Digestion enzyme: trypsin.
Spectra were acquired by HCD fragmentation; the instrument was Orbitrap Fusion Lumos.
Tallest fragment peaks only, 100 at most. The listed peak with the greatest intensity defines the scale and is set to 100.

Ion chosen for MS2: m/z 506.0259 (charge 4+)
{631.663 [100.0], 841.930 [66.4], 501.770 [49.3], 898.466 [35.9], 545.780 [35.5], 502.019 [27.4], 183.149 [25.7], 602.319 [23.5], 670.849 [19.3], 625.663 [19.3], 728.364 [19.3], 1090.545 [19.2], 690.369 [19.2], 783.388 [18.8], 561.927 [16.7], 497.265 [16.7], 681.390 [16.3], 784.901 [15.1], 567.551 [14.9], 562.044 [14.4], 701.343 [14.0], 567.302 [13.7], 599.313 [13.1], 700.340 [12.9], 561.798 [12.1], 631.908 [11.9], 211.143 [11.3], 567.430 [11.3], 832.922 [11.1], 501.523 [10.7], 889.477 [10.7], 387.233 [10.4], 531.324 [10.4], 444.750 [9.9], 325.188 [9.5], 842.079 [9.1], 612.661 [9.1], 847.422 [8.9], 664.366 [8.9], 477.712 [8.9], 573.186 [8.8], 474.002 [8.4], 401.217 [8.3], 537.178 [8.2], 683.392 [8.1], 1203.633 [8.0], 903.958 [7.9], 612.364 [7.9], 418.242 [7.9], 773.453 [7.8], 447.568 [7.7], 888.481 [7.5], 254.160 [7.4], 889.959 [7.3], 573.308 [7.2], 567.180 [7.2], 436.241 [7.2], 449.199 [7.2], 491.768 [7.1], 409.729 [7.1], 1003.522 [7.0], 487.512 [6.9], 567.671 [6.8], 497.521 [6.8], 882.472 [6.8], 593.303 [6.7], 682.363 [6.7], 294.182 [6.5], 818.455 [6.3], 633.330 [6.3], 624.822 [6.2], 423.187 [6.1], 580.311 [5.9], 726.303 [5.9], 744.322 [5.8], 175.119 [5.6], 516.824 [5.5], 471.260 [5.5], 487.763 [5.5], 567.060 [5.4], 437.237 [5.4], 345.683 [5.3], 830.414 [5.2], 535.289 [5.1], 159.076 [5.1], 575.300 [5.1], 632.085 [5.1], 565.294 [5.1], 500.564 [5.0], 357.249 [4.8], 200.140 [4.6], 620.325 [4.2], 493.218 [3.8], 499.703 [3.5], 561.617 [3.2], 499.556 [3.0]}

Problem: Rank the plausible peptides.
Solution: KPLNIDHLSDDK[GG]LRDK (near certain)

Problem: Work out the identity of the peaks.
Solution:
ion	m/z
y3	418.242
y4	531.324
y5	773.453
y5++	387.233
y6	888.481
y6++	444.750
y7	1003.522
y8	1090.545
y8++	545.780
y9	1203.633
y9++	602.319
y10++	670.849
y10+++	447.568
y11++	728.364
y12++	784.901
y13++	841.930
y13+++	561.617
y14++	898.466
y14+++	599.313
y15+++	631.663
y15++++	474.002
b6	681.390
b7	818.455
b7++	409.729
b10++	567.302
b11++	624.822
b13+++	535.289
b15+++	625.663
y3-NH3	401.217
y6-NH3++	436.241
y9-H2O++	593.303
y13-H2O++	832.922
y14-H2O++	889.477
y14-NH3++	889.959
b6-NH3	664.366
p-H2O++++	501.523
p-NH3++++	501.770
internal PL-CO	183.149
internal PL	211.143
internal PLN	325.188
internal DK[GG]L	471.260
p-NH3++++ isotope	502.019